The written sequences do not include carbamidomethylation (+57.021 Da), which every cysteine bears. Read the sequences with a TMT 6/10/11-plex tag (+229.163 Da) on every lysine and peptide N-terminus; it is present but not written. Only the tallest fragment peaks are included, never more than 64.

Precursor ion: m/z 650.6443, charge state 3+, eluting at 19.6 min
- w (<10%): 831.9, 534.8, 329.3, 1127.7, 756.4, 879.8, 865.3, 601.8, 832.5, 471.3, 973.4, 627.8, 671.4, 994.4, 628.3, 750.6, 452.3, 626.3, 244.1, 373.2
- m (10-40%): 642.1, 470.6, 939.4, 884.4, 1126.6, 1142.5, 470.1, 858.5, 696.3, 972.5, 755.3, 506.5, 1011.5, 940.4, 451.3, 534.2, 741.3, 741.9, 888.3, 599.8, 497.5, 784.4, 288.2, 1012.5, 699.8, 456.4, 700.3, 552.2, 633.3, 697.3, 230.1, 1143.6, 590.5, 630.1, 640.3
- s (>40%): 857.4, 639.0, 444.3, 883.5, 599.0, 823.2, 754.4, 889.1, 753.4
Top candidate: SDTYGWQEDSTYIR [very strong, 99%]
PTMs: only the fixed ones
Elemental formula: C83[13C]4H125N20[15N]O30
Precursor mass error: +5.4 ppm
Share of listed intensity explained: 41%
Cleavages seen: 9 of 13
Protein's organism: Escherichia coli
Observed mass: 1948.911 Da
Order not shown by the fragments: S1-Y4, D9-S10
Annotation: 288.2 is y2; 451.3 is y3; 552.2 is y4; 754.4 is y6; 883.5 is y7; 1011.5 is y8; 506.5 is y8^2; 627.8 is y10^2; 696.3 is b4; 753.4 is b5; 939.4 is b6; 534.2 is b7^2; 599.0 is b8^2; 699.8 is b10^2; 831.9 is b12^2; 888.3 is b13^2; 865.3 is y7-18; 994.4 is y8-17; 741.3 is b11-18^2; 452.3 is y3 13C; 697.3 is b4 13C; 755.3 is y6 13C; 884.4 is y7 13C; 940.4 is b6 13C; 1012.5 is y8 13C

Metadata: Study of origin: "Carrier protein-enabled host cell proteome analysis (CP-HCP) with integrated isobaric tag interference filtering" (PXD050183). The sample comes from Escherichia coli. Sample details: strain: DH5-alpha; material: cell lysate digest; medium: LB broth. enzyme=trypsin. Acquired on Orbitrap Fusion with CID. MS2 resolution: low (0.5 m/z tolerance).